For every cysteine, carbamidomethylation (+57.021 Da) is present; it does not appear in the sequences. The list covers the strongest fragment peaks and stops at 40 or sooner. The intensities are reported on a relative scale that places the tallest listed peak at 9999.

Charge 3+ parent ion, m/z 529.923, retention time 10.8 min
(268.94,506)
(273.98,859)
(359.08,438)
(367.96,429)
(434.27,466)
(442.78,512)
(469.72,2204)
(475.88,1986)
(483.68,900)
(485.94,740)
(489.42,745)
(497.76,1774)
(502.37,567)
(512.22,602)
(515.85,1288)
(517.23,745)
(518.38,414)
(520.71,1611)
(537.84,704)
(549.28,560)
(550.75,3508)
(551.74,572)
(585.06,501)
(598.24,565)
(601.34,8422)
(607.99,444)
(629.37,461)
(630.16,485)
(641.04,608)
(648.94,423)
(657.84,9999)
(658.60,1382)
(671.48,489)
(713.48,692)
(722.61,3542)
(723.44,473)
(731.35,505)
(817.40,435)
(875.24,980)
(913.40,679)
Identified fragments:
502.37,y8^2
550.75,y9^2 +P
601.34,y10^2 +T
657.84,y11^2 +I
722.61,y12^2 +E
273.98,b3 or y4^2
Best match: SGEITPEEAQHHPR, probability 0.90
Share of listed intensity explained: 51% | Backbone bonds with an ion: 5 of 13 | Protein: protein-serine/threonine phosphatase (C8U37_101262, A0A2T5IRH3) | Order not shown by the fragments: S1-G2, E7-R14

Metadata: Source species: Trichococcus patagoniensis. Sample details: strain: DSM 18806T; material: cells; treatment: growth at 30 °C; extract: French press lysate, in-gel tryptic digest; fraction: gel slice c. Digestion of the proteins employed trypsin. MS2 spectra: CID, acquired on LTQ Orbitrap. Low-resolution MS/MS; allow 0.5 m/z on fragment masses.